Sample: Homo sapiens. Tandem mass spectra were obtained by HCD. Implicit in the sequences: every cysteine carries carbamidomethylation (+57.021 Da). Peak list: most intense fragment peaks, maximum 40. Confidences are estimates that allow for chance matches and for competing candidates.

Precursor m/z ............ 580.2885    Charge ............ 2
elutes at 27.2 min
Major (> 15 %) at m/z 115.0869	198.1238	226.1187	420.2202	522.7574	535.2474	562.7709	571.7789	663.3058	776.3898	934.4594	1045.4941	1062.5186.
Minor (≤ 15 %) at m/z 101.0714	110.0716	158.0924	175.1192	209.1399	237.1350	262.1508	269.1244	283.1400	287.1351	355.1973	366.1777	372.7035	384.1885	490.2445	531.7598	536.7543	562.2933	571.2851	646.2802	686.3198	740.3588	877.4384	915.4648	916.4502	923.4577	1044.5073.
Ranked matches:
1. PQGTLQDGTSR, very strong, 99%
PTMs: none | Molecular formula: C46H78N16O19 | Monoisotopic mass: 1158.5629 Da | Bonds covered: 9 of 10 | Source protein: Alcohol dehydrogenase 1A (ADH1A, P07327) | Position in protein: 120-130 | Protein's organism: Homo sapiens | Precursor neutral mass: 1158.562 Da | Stretches of unproven order: G8-T9
Identified fragments:
934.4594,y9
226.1187,b2
420.2202,y4
571.7789,parent-NH3++
663.3058,y6
198.1238,a2
1062.5186,y10
522.7574,y10-H2O++
535.2474,y5
776.3898,y7
1045.4941,y10-NH3
877.4384,y8
283.1400,b3
175.1192,y1
571.2851,parent-H2O++
101.0714,imm. Q
384.1885,b4
916.4502,y9-H2O
531.7598,y10++
646.2802,y6-NH3
366.1777,b4-H2O
740.3588,b7
1044.5073,y10-H2O
262.1508,y2
269.1244,int QGT-H2O
287.1351,int QGT
158.0924,y1-NH3